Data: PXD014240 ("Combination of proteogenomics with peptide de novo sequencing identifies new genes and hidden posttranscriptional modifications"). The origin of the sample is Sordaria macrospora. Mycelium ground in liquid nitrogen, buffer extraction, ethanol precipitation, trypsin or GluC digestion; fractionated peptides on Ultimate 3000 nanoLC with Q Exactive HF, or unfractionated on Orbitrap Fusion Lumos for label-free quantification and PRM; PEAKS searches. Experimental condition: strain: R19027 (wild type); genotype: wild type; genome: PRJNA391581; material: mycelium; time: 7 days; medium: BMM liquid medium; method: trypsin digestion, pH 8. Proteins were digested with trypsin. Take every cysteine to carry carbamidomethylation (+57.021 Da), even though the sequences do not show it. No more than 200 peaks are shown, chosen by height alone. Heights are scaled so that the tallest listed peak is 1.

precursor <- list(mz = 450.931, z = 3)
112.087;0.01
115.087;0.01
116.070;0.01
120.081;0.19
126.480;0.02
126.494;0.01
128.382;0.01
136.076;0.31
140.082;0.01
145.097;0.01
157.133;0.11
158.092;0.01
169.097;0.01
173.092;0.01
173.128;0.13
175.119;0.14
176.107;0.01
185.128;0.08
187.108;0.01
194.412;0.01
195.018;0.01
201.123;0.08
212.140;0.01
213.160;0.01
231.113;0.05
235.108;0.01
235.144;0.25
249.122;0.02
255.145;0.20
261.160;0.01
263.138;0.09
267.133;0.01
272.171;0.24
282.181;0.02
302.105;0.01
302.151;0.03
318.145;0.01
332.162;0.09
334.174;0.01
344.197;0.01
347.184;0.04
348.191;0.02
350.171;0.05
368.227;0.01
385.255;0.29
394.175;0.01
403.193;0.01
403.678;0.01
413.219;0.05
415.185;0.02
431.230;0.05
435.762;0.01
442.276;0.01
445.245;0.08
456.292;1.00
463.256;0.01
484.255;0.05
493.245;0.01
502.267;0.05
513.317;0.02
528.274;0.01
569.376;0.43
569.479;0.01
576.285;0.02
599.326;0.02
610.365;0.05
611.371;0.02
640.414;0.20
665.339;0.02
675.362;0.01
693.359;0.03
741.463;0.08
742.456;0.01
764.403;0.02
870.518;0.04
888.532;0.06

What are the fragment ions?
imm(R-NH3)	112.087
imm(F)	120.081
imm(Y)	136.076
internal TA-CO	145.097
internal AL-CO	157.133
y1-NH3	158.092
internal VS-H2O	169.097
internal TA	173.092
internal SI-CO	173.128
y1	175.119
internal AL	185.128
internal VS	187.108
internal SI	201.123
internal FT-H2O	231.113
a2	235.144
internal FT	249.122
y2-NH3	255.145
internal IF	261.160
b2	263.138
y2	272.171
internal ALP	282.181
b3-H2O	332.162
internal SIF	348.191
b3	350.171
y3-NH3	368.227
y3	385.255
y8-H2O++	435.762
b4-H2O	445.245
y4	456.292
b4	463.256
y5	569.376
y6	640.414
b6-H2O	693.359
y7	741.463
b7-H2O	764.403
y8-H2O	870.518
y8	888.532

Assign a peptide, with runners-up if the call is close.
YVSIFTALALPR
Chance of being right: 99%
Other contenders: n/a

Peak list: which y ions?
y1, y2, y3, y4, y5, y6, y7 and y8.